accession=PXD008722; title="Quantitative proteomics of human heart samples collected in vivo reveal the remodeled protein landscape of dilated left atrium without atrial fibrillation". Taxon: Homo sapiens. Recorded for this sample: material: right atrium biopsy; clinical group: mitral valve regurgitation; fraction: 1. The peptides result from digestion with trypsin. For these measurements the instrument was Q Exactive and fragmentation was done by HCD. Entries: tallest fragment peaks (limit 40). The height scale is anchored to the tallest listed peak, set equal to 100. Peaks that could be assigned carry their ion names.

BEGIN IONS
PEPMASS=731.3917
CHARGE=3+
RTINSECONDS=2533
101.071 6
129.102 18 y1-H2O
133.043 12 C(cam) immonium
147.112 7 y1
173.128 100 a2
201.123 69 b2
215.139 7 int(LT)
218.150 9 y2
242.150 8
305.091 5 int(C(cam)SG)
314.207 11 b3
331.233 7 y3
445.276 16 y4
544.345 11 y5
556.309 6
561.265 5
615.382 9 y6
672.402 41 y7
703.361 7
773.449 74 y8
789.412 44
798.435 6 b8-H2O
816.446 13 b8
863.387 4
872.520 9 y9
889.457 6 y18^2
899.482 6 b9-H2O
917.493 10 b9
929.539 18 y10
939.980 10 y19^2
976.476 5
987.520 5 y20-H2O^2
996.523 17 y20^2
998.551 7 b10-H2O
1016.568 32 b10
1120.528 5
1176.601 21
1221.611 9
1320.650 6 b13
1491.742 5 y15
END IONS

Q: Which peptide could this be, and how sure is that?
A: TVLTGTKN(deam)TVC(cam)SGVTGAVNLAK - 0.98

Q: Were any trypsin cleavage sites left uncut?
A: 1 in total, after K7.